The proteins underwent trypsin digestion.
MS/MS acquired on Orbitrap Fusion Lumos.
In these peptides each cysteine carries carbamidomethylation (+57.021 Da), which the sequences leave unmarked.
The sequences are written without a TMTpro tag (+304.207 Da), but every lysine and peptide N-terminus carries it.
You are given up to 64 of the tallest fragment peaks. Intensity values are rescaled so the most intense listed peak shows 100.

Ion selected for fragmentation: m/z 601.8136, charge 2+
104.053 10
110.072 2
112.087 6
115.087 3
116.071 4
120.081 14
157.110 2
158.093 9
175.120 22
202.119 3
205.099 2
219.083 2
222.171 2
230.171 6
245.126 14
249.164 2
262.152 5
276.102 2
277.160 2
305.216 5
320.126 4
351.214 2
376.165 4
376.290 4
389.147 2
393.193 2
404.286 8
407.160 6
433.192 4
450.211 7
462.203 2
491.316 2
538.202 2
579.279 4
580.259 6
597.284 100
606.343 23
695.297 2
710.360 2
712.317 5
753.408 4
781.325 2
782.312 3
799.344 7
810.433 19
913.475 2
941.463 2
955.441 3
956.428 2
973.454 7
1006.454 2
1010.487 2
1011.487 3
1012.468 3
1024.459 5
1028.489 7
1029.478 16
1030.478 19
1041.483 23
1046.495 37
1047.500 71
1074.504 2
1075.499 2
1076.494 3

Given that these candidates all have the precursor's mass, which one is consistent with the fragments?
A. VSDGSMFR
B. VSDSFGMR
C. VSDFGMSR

C, VSDFGMSR. Matched fragment ions of the b and y series: 8 for A, 8 for B and 13 for C.

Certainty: secure, 99%
Fragment matches:
mz,ion
597.28,y5
606.34,b3
175.12,y1
810.43,b5
245.13,y2-NH3
120.08,immonium F
104.05,immonium M
158.09,y1-NH3
404.29,b1
799.34,y7
450.21,y4
580.26,y5-NH3
112.09,immonium R-NH3
407.16,internal SDFG
262.15,y2
305.22,intact tag
712.32,y6
433.19,y4-NH3
376.29,a1
753.41,b4
376.17,y3-NH3
579.28,y5-H2O
320.13,internal DFG
782.31,y7-NH3
1010.49,b7-H2O
205.10,internal FG
393.19,y3
913.48,a6
941.46,b6
276.10,internal GMS
781.33,y7-H2O
491.32,b2
157.11,y1-H2O